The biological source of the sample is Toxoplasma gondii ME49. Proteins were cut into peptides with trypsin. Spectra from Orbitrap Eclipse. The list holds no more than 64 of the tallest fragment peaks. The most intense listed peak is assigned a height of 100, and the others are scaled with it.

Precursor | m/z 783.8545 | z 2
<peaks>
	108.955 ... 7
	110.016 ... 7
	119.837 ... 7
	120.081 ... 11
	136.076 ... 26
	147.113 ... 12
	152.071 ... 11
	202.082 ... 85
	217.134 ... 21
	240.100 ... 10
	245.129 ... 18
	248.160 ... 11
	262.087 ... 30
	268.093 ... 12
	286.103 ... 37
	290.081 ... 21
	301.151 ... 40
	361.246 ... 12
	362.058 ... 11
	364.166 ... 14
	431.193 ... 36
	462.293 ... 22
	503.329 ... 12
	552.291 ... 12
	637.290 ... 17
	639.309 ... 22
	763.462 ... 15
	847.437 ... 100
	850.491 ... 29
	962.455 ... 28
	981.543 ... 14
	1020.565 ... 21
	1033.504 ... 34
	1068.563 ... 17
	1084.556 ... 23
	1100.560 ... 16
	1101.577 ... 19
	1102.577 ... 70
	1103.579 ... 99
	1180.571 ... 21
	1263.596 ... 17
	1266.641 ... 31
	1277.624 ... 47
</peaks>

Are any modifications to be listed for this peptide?
Modified: yes (carbamidomethylation on C1 and carbamidomethylation on C12).

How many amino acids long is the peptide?
Residue count: 14.

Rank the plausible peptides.
C(cam)EPFADPLTATC(cam)GK
Estimated probability: 99%

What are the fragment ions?
y8 = 847.44; y12 = 1277.62; internal PFAD = 431.19; y10 = 1033.50; a2 = 262.09; y9 = 962.46; y12 2+ = 639.31; y11 = 1180.57; b2 = 290.08; y3 = 364.17; y1 = 147.11; imm(F) = 120.08

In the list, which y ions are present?
y1, y3, y8, y9, y10, y11 and y12.

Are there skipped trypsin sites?
Zero missed sites.

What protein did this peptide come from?
Rhoptry neck protein RON6 (RON6, S8GK12), residues 2100 to 2113.

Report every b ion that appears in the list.
b2.